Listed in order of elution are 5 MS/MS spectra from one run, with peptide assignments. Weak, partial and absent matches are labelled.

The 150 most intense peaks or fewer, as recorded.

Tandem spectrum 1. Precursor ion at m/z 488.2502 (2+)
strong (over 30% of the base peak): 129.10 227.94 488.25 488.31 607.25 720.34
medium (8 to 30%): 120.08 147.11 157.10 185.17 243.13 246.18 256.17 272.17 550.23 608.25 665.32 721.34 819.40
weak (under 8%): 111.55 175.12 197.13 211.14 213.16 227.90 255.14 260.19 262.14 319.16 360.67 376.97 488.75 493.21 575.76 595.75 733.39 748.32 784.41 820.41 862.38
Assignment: GVVLGGC[Propionamide]GDK (high, 90%)
Theoretical neutral mass: 974.4855 Da | Matched intensity: 61%
Peak labels: 129.10 [a2], 147.11 [y1], 157.10 [b2], 185.17 [internal VL-CO], 213.16 [internal VL], 256.17 [b3], 262.14 [y2], 319.16 [y3], 360.67 [y7 2+], 493.21 [y4], 550.23 [y5], 607.25 [y6], 608.25 [y6 isotope], 720.34 [y7], 721.34 [y7 isotope], 819.40 [y8], 820.41 [y8 isotope]

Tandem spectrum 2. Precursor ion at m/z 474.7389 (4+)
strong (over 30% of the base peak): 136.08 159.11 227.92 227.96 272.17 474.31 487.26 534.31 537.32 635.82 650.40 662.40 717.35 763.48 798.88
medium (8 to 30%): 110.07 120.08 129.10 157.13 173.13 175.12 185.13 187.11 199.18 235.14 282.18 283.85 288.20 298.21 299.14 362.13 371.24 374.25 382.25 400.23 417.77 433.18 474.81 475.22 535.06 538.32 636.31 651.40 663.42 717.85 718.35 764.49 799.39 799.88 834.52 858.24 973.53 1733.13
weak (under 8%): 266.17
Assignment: ISVYYN[Ammonia-loss]EASSHKYVPR (moderate, 70%)
Peak labels: 110.07 [Imm-H], 136.08 [Imm-Y], 159.11 [internal SV-CO], 173.13 [a2], 175.12 [y1], 187.11 [internal SV], 272.17 [y2], 282.18 [b3-H2O], 371.24 [y3], 400.23 [y6 2+], 487.26 [y8 2+], 534.31 [y4], 635.82 [y11 2+], 636.31 [y11 2+ isotope], 662.40 [y5], 717.35 [y12 2+], 717.85 [y12 2+ isotope], 718.35 [y12 2+ 2nd isotope], 798.88 [y13 2+], 973.53 [y8]

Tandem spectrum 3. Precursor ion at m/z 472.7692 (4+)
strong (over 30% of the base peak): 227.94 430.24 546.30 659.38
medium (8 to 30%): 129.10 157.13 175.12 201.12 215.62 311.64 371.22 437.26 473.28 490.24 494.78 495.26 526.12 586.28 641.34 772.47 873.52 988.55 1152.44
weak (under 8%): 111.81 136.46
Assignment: QTGKTSIAIDTIIN[Deamidated]QKR (low, 50%) or QTGKTSIAIDTIINQ[Deamidated]KR (very low, 35%)
Peak labels, assuming the first: 175.12 [y1], 201.12 [internal SI], 437.26 [y7 2+], 494.78 [y8 2+], 546.30 [y4], 659.38 [y5], 772.47 [y6], 873.52 [y7], 988.55 [y8]

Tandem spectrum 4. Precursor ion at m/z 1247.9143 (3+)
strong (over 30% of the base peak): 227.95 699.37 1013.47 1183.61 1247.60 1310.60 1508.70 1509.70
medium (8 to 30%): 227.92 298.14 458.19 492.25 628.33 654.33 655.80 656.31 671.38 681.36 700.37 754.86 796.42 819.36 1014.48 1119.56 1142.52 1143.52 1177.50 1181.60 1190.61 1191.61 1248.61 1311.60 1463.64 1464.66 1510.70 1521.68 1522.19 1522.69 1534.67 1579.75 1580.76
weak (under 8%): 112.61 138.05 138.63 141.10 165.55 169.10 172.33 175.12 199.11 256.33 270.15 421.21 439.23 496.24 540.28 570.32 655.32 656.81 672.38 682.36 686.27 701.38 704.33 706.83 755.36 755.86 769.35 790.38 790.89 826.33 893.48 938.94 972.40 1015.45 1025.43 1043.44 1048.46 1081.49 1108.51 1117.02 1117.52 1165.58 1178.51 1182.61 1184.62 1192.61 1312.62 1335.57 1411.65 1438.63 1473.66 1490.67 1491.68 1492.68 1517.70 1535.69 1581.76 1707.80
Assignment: KLEEGAAPPPEAPDDTQESAQAPTPAEPFDNTTYR picked at isotope +1 (very high, 99%)
Theoretical neutral mass: 3739.7126 Da | Matched intensity: 65% | From protein: NADH dehydrogenase [ubiquinone] flavoprotein 3, mitochondrial isoform X1 (Ndufv3, A0AAX6P2K5) | Species: Heterocephalus glaber
Peak labels: 141.10 [internal AP-CO], 169.10 [internal AP], 175.12 [y1], 199.11 [internal PT], 270.15 [b5-H2O 2+], 298.14 [internal PEA], 421.21 [internal PPPE], 439.23 [y3], 492.25 [internal PPPEA], 496.24 [internal PTPAE], 540.28 [y4], 628.33 [b6], 654.33 [y5], 655.32 [y5 isotope], 655.80 [y11 2+], 656.31 [y11 2+ isotope], 656.81 [y11 2+ 2nd isotope], 681.36 [b7-H2O], 682.36 [b7-H2O isotope], 686.27 [internal PDDTQE], 699.37 [b7], 700.37 [b7 isotope], 754.86 [y13 2+], 769.35 [y6], 790.38 [y14 2+], 796.42 [b8], 893.48 [b9], 1013.47 [y8], 1014.48 [y8 isotope], 1081.49 [b21 2+], 1108.51 [b22-NH3 2+], 1117.02 [b22 2+], 1117.52 [b22 2+ isotope], 1119.56 [b11], 1142.52 [y9], 1143.52 [y9 isotope], 1190.61 [b12], 1191.61 [b12 isotope], 1192.61 [b12 2nd isotope], 1310.60 [y11], 1311.60 [y11 isotope], 1411.65 [y12], 1490.67 [y13-H2O], 1491.68 [y13-H2O isotope], 1492.68 [y13-H2O 2nd isotope], 1508.70 [y13], 1509.70 [y13 isotope], 1510.70 [y13 2nd isotope], 1517.70 [b15], 1521.68 [y28 2+], 1522.19 [y28 2+ isotope], 1522.69 [y28 2+ 2nd isotope], 1579.75 [y14], 1707.80 [y15]

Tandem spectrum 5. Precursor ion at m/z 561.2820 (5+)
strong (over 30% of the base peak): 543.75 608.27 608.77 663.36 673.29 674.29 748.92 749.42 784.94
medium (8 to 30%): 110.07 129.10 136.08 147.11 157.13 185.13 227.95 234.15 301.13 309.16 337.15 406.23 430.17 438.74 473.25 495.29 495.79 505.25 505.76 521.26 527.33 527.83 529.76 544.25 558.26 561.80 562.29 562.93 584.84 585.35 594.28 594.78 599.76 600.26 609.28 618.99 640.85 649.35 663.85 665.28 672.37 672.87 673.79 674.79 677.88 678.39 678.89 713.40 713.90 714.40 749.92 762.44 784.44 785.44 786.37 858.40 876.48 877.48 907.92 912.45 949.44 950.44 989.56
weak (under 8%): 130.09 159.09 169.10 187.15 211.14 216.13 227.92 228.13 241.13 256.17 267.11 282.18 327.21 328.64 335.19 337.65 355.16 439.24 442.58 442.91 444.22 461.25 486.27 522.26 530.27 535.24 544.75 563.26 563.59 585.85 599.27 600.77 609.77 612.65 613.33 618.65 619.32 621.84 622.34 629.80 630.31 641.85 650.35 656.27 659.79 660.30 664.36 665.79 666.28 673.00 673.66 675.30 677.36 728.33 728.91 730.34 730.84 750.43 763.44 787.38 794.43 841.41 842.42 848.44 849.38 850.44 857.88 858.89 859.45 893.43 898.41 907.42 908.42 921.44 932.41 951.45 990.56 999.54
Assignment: TREGNDLYHEMIES[Dehydrated]GVINLKDATSK (low, 55%) or TREGNDLYHEMIE[Dehydrated]SGVINLKDATSK (very low, 35%)
Peak labels, assuming the first: 110.07 [Imm-H], 129.10 [y1-H2O], 130.09 [y1-NH3], 136.08 [Imm-Y], 147.11 [y1], 159.09 [y3-H2O 2+], 216.13 [y2-H2O], 228.13 [internal IN], 234.15 [y2], 241.13 [b2-NH3], 267.11 [internal HE], 301.13 [internal YH], 328.64 [b6-NH3 2+], 335.19 [y3], 337.15 [b6 2+], 337.65 [b6 2+ isotope], 355.16 [internal ES[Dehydrated]GV], 406.23 [y4], 430.17 [internal YHE], 438.74 [y8 2+], 439.24 [y8 2+ isotope], 444.22 [b4], 486.27 [y14 3+], 495.29 [y9 2+], 495.79 [y9 2+ isotope], 521.26 [y5], 522.26 [y5 isotope], 530.27 [a5], 535.24 [b9-NH3 2+], 543.75 [b9 2+], 544.25 [b9 2+ isotope], 558.26 [b5], 599.27 [b10-H2O 2+], 599.76 [b10-NH3 2+], 600.26 [b10-NH3 2+ isotope], 600.77 [b10-NH3 2+ 2nd isotope], 608.27 [b10 2+], 608.77 [b10 2+ isotope], 609.28 [b10 2+ 2nd isotope], 609.77 [b10 2+ 3rd isotope], 618.65 [y17 3+], 618.99 [y17 3+ isotope], 619.32 [y17 3+ 2nd isotope], 649.35 [y6], 650.35 [y6 isotope], 656.27 [b6-NH3], 663.36 [y13-H2O 2+], 663.85 [y13-H2O 2+ isotope], 664.36 [y13-H2O 2+ 2nd isotope], 665.28 [b11-NH3 2+], 665.79 [b11-NH3 2+ isotope], 672.37 [y13 2+], 672.87 [y13 2+ isotope], 673.29 [b6], 728.91 [y14 2+], 730.34 [b12 2+], 730.84 [b12 2+ isotope], 762.44 [y7], 763.44 [y7 isotope], 786.37 [b7], 787.38 [b7 isotope], 794.43 [y15 2+], 850.44 [y16-NH3 2+], 857.88 [b15 2+], 859.45 [y8-NH3], 876.48 [y8], 898.41 [b16-H2O 2+], 907.42 [b16 2+], 907.92 [b16 2+ isotope], 908.42 [b16 2+ 2nd isotope], 921.44 [a8], 932.41 [b8-NH3], 949.44 [b8], 950.44 [b8 isotope], 989.56 [y9], 990.56 [y9 isotope]

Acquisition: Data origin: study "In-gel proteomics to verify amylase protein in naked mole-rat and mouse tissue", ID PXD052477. Species listed for the study: Mus musculus and Heterocephalus glaber. Conditions of this sample: extract: in-gel tryptic digest. Peptides were produced with trypsin as the protease. Peptides were fragmented with HCD and the spectra were recorded on Orbitrap Exploris 480.